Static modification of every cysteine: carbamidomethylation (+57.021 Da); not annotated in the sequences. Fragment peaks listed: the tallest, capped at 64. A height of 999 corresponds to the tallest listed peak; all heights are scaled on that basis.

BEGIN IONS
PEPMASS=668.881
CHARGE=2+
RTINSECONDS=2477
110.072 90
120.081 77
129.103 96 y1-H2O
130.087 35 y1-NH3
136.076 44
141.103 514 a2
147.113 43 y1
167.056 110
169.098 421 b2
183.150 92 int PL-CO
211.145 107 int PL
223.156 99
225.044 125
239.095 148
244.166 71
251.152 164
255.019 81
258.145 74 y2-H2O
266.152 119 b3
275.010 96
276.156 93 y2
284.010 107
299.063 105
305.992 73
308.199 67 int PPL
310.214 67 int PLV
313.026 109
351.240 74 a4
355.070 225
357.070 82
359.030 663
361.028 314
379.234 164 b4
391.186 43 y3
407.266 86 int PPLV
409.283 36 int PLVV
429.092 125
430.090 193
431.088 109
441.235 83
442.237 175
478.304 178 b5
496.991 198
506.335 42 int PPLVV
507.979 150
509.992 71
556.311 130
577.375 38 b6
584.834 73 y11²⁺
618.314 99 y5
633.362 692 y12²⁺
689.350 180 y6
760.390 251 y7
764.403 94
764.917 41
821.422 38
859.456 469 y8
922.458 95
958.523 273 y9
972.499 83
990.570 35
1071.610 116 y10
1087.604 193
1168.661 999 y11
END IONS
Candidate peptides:
1) APPLVVAANIDEK (firm, 99%)
PTMs: none; Chemical formula: C60H101N15O19; Theoretical neutral mass: 1335.7398 Da; Cleavages seen: 11 of 12; Measured neutral mass: 1335.747 Da

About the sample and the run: The analysed material came from Homo sapiens. The peptide ions were fragmented by HCD.